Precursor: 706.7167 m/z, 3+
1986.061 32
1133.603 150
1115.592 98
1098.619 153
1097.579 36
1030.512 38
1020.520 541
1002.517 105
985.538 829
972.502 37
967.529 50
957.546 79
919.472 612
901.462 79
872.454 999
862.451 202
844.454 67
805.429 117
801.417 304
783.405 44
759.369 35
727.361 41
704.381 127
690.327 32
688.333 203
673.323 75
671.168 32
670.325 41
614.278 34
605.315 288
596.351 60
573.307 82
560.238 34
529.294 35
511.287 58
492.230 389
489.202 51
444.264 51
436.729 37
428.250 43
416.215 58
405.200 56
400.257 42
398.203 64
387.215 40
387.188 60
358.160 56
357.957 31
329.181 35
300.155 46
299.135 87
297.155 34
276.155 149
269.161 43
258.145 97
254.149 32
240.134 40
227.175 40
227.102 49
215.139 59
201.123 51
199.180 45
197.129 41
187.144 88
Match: KAMLEDIAILTGGTVISEEK
Confidence: 99%
Modified residues: none
Formula: C92H160N22O32S
Monoisotopic mass: 2117.1290 Da
Mass error: -0.3 ppm
Explained intensity: 85%
Bond coverage: 15 of 19
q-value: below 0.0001
Observed mass: 2117.128 Da
Labelled peaks:
int LT-CO	187.14
int LT-H2O	197.13
int IL-CO	199.18
int TV	201.12
int LT	215.14
int IL	227.18
y2-H2O	258.15
y2	276.16
int DIA	300.16
int LTGG	329.18
int LED	358.16
y3-H2O	387.19
y3	405.20
b8 2+	436.73
b4	444.26
int MLED	489.20
y4	492.23
b5	573.31
y5	605.32
b6-H2O	670.33
b6	688.33
y6	704.38
b7-H2O	783.41
b7	801.42
y7	805.43
a8	844.45
y8	862.45
b8	872.45
y9-H2O	901.46
y9	919.47
a9	957.55
b9-H2O	967.53
b9	985.54
y10-H2O	1002.52
y10	1020.52
b10	1098.62
y11-H2O	1115.59
y11	1133.60

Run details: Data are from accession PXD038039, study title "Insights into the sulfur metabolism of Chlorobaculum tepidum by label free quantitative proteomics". Biological source: Chlorobaculum tepidum TLS. Sample details: material: whole cell lysate; time: 40 hours post incubation. Digested with trypsin. Fragmentation method: HCD.